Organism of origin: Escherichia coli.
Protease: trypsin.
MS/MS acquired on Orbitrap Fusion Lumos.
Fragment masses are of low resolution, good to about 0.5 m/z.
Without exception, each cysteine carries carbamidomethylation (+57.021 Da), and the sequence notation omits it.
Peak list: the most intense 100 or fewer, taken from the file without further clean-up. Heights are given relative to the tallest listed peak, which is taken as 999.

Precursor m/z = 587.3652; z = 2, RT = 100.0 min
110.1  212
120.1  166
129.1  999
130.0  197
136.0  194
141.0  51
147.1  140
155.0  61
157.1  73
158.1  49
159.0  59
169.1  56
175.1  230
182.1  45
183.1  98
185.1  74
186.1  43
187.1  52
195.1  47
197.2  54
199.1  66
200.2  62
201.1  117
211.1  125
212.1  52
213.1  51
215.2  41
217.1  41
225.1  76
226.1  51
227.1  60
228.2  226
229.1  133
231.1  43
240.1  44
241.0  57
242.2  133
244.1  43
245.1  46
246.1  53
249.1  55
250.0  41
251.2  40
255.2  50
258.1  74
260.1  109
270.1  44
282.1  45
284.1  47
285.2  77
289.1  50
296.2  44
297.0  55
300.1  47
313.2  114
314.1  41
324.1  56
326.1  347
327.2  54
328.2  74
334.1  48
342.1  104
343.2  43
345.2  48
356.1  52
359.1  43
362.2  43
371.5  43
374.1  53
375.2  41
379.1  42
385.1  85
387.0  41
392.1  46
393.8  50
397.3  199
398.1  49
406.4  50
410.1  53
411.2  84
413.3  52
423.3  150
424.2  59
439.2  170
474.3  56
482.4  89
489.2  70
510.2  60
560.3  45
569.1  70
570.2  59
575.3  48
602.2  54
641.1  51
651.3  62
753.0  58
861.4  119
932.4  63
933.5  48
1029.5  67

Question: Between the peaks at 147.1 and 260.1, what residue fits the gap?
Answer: gap=113.0; residue=leucine or isoleucine (L/I); residue mass=113.1

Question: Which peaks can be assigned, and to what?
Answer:
129.1	y1-H2O
326.1	y5 2+
136.0	imm. Y
423.3	y3
147.1	y1
242.2	b2
861.4	y7
313.2	b3
260.1	y2
285.2	a3
225.1	b2-NH3
932.4	y8
651.3	y5
424.2	y3 isotope
933.5	y8 isotope
296.2	b3-NH3

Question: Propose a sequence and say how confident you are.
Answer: LKAPLDIYLK (0.99)

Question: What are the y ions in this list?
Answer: y1, y2, y3, y5, y7 and y8.

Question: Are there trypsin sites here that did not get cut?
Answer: Missed sites: 1, after K2.

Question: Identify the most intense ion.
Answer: For m/z 129.1, the assignment is y1-H2O: the last residue (K), charge 1+ after loss of water.